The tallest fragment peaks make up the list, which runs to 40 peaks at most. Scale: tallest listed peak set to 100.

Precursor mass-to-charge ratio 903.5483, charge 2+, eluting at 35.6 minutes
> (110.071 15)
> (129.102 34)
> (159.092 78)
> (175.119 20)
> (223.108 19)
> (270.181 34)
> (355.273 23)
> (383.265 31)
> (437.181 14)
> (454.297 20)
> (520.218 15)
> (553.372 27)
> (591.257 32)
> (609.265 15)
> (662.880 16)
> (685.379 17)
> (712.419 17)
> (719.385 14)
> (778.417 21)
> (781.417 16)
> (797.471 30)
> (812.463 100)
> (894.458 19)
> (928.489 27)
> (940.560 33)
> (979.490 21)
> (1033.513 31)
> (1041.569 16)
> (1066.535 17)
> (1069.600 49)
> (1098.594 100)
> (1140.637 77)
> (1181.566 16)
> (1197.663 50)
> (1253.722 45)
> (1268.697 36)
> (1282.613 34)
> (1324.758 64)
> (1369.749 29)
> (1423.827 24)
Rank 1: VIGLVALAEKPGLGEALR
Reliability: 0.99
Competing matches: none close
Modifications: none
Matched intensity: 45%
Bond coverage: 10 of 17
Taxon: Akkermansia muciniphila
Measured neutral mass: 1805.082 Da
Order not shown by the fragments: V1-I2, P11-L17
Identified fragments:
y1: 175.119
b3: 270.181
a4: 355.273
b4: 383.265
b6: 553.372
y13^2: 662.880
y14^2: 712.419
y16^2: 797.471
y8: 812.463
y9: 940.560
y10: 1069.600
y11: 1140.637
y12: 1253.722
y13: 1324.758
y14: 1423.827
Likely interfering peptide: IGIEITDSPYVVTNMR (2+, m/z 904.47): y6 719.385, y9 1066.535, y10 1181.566, y11 1282.613

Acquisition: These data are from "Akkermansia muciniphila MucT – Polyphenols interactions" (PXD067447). The analysed material came from Akkermansia muciniphila ATCC BAA-835. The sample: strain: MucT (ATCC BAA-835); material: cells; medium: basal medium; treatment: vehicle control; time: 21 h. Digestion was done with trypsin. Fragmentation: HCD; instrument: Orbitrap Exploris 480.